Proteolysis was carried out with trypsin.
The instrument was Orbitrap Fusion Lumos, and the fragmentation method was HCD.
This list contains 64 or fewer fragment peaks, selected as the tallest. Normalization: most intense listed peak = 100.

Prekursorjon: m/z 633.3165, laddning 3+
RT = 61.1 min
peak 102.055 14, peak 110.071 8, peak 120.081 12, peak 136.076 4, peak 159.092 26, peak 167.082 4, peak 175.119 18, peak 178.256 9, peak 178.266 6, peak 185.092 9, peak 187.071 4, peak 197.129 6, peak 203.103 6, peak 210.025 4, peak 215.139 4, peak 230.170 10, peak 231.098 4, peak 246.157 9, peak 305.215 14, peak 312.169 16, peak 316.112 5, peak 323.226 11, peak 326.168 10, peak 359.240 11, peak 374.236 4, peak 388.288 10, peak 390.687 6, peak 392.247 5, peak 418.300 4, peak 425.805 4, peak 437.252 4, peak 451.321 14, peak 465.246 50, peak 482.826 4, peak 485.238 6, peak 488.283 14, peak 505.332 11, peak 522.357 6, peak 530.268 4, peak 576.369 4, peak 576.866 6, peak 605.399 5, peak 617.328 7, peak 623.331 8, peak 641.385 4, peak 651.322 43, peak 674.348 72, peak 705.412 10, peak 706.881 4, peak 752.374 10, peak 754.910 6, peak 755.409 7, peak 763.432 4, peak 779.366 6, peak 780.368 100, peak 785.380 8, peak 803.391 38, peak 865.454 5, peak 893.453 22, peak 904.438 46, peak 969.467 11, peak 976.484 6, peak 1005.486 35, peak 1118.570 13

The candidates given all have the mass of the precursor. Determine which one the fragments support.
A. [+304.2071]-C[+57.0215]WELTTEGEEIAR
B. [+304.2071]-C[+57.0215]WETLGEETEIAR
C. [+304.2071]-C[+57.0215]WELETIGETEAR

A; [+304.2071]-C[+57.0215]WELTTEGEEIAR. Matched fragment ions of the b and y series: 14 for A, 9 for B and 8 for C.

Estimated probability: 99%
Peaks accounted for: 102.055 [immonium E], 159.092 [immonium W], 175.119 [y1], 185.092 [int TT-H2O], 187.071 [int EG], 197.129 [int LT-H2O], 203.103 [int TT], 215.139 [int LT], 231.098 [int TE], 246.157 [y2], 305.215 [tag ion], 316.112 [int EGE], 359.240 [y3], 437.252 [a1], 465.246 [b1], 488.283 [y4], 617.328 [y5], 623.331 [a2], 651.322 [b2], 674.348 [y6], 752.374 [a3], 780.368 [b3], 785.380 [y7-H2O], 803.391 [y7], 865.454 [a4], 893.453 [b4], 904.438 [y8], 976.484 [b5-H2O], 1005.486 [y9], 1118.570 [y10]